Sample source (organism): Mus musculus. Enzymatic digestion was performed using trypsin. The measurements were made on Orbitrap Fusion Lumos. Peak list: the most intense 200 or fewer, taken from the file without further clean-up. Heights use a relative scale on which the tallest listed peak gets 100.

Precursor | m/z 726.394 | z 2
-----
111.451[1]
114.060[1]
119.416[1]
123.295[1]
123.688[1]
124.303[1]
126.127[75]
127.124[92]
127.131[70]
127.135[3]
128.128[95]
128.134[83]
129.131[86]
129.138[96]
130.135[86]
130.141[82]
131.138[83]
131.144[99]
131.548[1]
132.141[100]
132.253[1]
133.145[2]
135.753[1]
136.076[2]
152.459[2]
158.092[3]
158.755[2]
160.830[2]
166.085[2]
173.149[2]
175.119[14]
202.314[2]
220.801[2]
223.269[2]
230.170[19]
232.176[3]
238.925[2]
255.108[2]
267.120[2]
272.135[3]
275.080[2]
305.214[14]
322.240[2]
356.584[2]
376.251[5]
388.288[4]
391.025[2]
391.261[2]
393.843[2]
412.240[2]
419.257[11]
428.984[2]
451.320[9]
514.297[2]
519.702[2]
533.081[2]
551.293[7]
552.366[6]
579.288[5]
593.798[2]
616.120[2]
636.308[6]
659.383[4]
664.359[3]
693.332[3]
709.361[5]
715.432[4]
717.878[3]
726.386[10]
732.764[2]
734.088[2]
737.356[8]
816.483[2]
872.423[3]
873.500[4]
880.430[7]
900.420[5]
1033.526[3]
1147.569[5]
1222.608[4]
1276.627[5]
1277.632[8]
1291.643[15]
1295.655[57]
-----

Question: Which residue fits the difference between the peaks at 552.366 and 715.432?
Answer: It works out to 163.066, which fits tyrosine (Y) (residue mass 163.063).

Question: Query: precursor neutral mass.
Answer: Taking the proton mass 1.00728 off the m/z and then multiplying by 2 gives 1450.773 Da.

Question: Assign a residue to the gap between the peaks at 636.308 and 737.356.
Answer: The spacing of 101.048 matches threonine (T), whose residue mass is 101.048.

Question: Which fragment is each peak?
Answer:
- 451.320: y1 +K(tmtpro)
- 552.366: y2 +T
- 715.432: y3 +Y
- 816.483: y4 +T
- 873.500: y5 +G
- 1033.526: y6 +C(cam)
- 419.257: b1 +(tmtpro)-N
- 579.288: b2 +C(cam)
- 636.308: b3 +G
- 737.356: b4 +T
- 900.420: b5 +Y
- 391.261: a1
- 551.293: a2
- 709.361: a4
- 872.423: a5
- 717.878: prec-NH3++
- 136.076: imm. Y
- 305.214: intact tag
- 126.127: reporter ion
- 127.124: reporter ion
- 127.131: reporter ion
- 127.135: reporter ion
- 128.128: reporter ion
- 128.134: reporter ion
- 129.131: reporter ion
- 129.138: reporter ion
- 130.135: reporter ion
- 130.141: reporter ion
- 131.138: reporter ion
- 131.144: reporter ion
- 132.141: reporter ion
- 133.145: reporter ion

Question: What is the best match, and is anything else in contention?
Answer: (tmtpro)-NC(cam)GTYTK(tmtpro)
Est. probability: 0.99

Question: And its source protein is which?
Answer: Ectonucleotide pyrophosphatase/phosphodiesterase family member 1 (Enpp1, P06802), residues 222 to 228.

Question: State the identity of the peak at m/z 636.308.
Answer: m/z 636.308 = b3; the first 3 residues (NCG), charge 1+.